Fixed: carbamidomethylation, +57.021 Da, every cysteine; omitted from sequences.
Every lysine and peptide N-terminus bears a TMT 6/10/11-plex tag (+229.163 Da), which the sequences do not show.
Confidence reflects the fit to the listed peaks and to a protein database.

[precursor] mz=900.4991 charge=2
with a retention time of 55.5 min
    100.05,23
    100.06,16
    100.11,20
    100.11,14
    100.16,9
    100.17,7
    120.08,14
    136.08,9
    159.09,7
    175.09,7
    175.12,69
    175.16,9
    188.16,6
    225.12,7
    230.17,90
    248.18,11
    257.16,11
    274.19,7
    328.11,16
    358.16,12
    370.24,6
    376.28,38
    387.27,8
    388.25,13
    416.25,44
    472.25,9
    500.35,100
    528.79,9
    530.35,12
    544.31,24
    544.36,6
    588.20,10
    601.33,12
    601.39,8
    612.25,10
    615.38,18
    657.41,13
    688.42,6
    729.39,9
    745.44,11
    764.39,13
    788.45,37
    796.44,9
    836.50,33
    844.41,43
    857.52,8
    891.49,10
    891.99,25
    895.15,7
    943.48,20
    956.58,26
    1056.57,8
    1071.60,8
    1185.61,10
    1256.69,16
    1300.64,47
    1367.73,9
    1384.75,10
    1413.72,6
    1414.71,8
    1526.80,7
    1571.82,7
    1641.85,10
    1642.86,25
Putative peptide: WQGQDVLEDILVR
Posterior probability: 0.99
PTMs: only the fixed ones; Calculated monoisotopic mass: 1798.9780 Da; Precursor error: +3.1 ppm; Cleavages seen: 12 of 12; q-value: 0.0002; Protein: Selenide, water dikinase (selD, A0A6P1ZGE6); Position in protein: 193-205; Organism: Oceanidesulfovibrio marinus; Observed mass: 1798.984 Da
Annotated peaks:
    100.05,23 "?"
    100.06,16 "?"
    100.11,20 "?"
    100.11,14 "?"
    100.16,9 "?"
    100.17,7 "?"
    120.08,14 "?"
    136.08,9 "?"
    159.09,7 "imm. W"
    175.09,7 "?"
    175.12,69 "y_1"
    175.16,9 "?"
    188.16,6 "?"
    225.12,7 "?"
    230.17,90 "cleaved tag"
    248.18,11 "?"
    257.16,11 "y_2-NH3"
    274.19,7 "y_2"
    328.11,16 "?"
    358.16,12 "int(LED)"
    370.24,6 "y_3-NH3"
    376.28,38 "?"
    387.27,8 "y_3"
    388.25,13 "a_1"
    416.25,44 "b_1"
    472.25,9 "?"
    500.35,100 "y_4"
    528.79,9 "?"
    530.35,12 "?"
    544.31,24 "b_2"
    544.36,6 "?"
    588.20,10 "?"
    601.33,12 "b_3"
    601.39,8 "?"
    612.25,10 "?"
    615.38,18 "y_5"
    657.41,13 "?"
    688.42,6 "?"
    729.39,9 "b_4"
    745.44,11 "?"
    764.39,13 "?"
    788.45,37 "?"
    796.44,9 "?"
    836.50,33 "?"
    844.41,43 "b_5"
    857.52,8 "y_7"
    891.49,10 "parent-H2O^2"
    891.99,25 "parent-NH3^2"
    895.15,7 "?"
    943.48,20 "b_6"
    956.58,26 "y_8"
    1056.57,8 "b_7"
    1071.60,8 "y_9"
    1185.61,10 "b_8"
    1256.69,16 "y_11"
    1300.64,47 "b_9"
    1367.73,9 "y_12-NH3"
    1384.75,10 "y_12"
    1413.72,6 "b_10"
    1414.71,8 "b_10 M+1"
    1526.80,7 "b_11"
    1571.82,7 "?"
    1641.85,10 "?"
    1642.86,25 "?"

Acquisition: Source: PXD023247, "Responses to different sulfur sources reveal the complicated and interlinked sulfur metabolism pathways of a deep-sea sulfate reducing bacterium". Sample origin: Oceanidesulfovibrio marinus. The sample: run type: fraction series; strain: CS1; material: cells. Protease for the digest: trypsin. Spectra were recorded on Q Exactive Plus using HCD fragmentation.